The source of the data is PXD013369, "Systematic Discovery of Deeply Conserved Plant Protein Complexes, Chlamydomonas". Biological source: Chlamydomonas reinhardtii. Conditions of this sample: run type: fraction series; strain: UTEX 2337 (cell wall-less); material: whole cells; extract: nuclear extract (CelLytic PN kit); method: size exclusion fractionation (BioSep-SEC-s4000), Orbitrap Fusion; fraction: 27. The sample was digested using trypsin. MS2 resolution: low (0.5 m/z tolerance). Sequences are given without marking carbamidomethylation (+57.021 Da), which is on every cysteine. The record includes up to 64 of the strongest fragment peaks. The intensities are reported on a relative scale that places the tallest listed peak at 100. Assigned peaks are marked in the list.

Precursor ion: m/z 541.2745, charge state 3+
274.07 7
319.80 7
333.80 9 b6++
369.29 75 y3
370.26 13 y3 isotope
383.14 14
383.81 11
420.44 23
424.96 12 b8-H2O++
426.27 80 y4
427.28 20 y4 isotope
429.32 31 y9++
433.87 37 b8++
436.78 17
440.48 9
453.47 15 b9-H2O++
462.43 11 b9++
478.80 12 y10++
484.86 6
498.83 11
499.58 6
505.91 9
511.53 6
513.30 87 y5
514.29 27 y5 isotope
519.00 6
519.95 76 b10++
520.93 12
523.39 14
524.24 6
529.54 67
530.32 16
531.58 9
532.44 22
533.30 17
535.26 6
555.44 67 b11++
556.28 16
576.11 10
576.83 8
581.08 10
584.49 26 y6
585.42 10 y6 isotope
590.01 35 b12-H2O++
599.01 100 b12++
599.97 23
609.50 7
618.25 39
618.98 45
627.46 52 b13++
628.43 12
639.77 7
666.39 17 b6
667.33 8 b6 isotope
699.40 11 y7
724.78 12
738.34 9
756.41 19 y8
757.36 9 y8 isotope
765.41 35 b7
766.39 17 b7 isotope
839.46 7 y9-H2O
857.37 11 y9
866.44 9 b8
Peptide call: CAIHAIVTGDASGPPR
Chance of being right: 99%
PTMs: only the fixed ones; Formula: C68H112N22O22S; Precursor error: -1.6 ppm; Protein: Glycoside-hydrolase family GH114 TIM-barrel domain-containing protein (CHLRE_06g307650v5, A0A2K3DRG0); Protein positions: 75-90; Neutral mass: 1620.802 Da; Order not fixed by the main ion series: C1-I6, P14-R16